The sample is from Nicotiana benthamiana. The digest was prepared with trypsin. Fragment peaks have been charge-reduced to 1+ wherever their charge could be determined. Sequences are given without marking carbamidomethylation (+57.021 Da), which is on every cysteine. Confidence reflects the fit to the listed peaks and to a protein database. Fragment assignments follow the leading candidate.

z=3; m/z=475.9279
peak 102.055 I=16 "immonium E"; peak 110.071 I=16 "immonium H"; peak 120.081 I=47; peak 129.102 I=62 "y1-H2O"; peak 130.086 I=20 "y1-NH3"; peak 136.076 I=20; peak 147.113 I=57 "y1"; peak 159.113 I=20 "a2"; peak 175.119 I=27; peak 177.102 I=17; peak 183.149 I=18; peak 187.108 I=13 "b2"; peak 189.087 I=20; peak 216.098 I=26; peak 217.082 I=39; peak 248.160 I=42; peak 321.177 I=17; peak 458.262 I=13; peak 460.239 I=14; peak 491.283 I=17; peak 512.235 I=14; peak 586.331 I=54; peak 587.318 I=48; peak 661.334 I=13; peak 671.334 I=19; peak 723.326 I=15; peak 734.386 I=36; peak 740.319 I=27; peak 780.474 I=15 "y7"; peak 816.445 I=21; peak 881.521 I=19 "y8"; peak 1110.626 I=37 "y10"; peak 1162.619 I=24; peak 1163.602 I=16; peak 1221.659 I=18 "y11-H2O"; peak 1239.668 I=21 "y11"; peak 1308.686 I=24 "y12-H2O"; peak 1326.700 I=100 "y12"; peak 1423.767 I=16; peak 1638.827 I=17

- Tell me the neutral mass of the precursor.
  Subtract 1.00728 from the m/z and multiply the result by 3: 1424.762 Da.

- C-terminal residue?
  K, that is, lysine.

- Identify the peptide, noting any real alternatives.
  1) VSETQTHQIAALK 0.99

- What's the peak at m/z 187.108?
  The peak at m/z 187.108 is assigned to b2, which represents the first 2 residues (VS), charge 1+.

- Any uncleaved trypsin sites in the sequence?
  The peptide contains none.

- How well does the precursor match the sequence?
  Taking 475.9281 as the calculated m/z, the error equals -0.3 ppm.

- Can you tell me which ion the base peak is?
  m/z 1326.700 is due to y12, that is, the last 12 residues (SETQTHQIAALK), charge 1+.